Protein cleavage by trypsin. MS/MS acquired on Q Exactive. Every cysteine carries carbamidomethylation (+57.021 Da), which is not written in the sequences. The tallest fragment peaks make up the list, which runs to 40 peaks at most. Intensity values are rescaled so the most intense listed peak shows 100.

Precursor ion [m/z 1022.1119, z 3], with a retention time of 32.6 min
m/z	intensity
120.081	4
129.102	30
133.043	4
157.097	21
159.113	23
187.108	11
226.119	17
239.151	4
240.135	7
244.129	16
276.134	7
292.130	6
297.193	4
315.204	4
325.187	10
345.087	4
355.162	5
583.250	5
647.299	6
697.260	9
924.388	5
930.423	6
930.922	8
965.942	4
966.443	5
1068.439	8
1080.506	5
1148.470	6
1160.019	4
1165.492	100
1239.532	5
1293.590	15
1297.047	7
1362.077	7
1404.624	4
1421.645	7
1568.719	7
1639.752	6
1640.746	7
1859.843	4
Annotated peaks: y5+ 697.260 | y7+ 924.388 | y9+ 1068.439 | y10+ 1165.492 | y10++ 583.250 | y11+ 1293.590 | y11++ 647.299 | y12+ 1421.645 | y13+ 1568.719 | y14+ 1639.752 | y16+ 1859.843 | y16++ 930.423 | y17++ 965.942 | y21++ 1239.532 | y22++ 1297.047 | b2+ 157.097 | b3+ 244.129 | y10-NH3+ 1148.470 | y12-NH3+ 1404.624 | b3-H2O+ 226.119 | b4-H2O+ 325.187 | a2+ 129.102 | VS-CO internal 159.113 | VS internal 187.108 | FQ internal 276.134 | AGY internal 292.130 | imm(F) 120.081 | imm(C(cam)) 133.043 | y16++ 13C 930.922 | y17++ 13C 966.443 | y14+ 13C 1640.746
Best hit: GVSVEDCCLNAGYAFQKPGSNLCMACR (confident, 99%)
Modifications: only the fixed ones; Formula: C125H198N38O42S5; Calculated monoisotopic mass: 3063.3129 Da; Mass error: +0.3 ppm